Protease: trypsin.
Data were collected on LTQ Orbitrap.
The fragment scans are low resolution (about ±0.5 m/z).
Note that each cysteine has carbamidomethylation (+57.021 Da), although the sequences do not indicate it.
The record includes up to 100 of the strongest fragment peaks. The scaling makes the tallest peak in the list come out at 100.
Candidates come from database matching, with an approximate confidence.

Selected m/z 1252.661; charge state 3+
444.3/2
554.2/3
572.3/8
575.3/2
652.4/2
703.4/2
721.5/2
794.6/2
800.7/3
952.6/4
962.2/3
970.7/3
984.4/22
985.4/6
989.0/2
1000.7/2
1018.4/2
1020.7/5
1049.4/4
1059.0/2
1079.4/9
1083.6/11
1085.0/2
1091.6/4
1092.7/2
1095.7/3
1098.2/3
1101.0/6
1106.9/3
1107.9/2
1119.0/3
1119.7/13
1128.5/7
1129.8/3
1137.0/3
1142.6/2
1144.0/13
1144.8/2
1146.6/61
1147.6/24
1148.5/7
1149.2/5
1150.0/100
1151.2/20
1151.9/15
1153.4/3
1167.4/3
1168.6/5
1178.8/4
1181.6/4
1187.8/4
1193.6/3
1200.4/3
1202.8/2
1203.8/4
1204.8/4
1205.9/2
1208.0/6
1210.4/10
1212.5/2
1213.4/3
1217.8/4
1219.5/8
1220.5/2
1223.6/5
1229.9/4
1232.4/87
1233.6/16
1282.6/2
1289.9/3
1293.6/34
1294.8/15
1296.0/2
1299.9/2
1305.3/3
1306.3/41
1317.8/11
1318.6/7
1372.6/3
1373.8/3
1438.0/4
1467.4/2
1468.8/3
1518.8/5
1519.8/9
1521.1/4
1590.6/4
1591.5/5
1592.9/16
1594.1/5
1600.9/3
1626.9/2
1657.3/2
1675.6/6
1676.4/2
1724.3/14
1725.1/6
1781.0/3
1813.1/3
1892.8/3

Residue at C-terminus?
Lysine (K).

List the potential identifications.
VPLPPTDTSAQADPEAPEKPDKVLLPPPPADKPAEK (very high, 99%)

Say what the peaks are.
| m/z | ion |
|---|---|
| 1150.0 | y(33)+++ |
| 1232.4 | y(23)++ |
| 1146.6 | y(11) |
| 1293.6 | b(13) |
| 1147.6 | y(11) iso1 |
| 1592.9 | b(31)++ |
| 1724.3 | y(33)++ |
| 1144.0 | y(33)-H2O+++ or y(33)-NH3+++ |
| 1083.6 | y(20)++ |
| 1519.8 | b(15) |
| 572.3 | y(5) |
| 1518.8 | y(29)++ |
| 1049.4 | y(10) |
| 952.6 | y(9) |
| 970.7 | y(18)++ |
| 1289.9 | y(24)++ |
| 1626.9 | y(31)++ |
| 444.3 | y(4) |

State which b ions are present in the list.
b13, b15 and b31.

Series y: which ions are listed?
y4, y5, y9, y10, y11, y18, y20, y23, y24, y29, y31 and y33.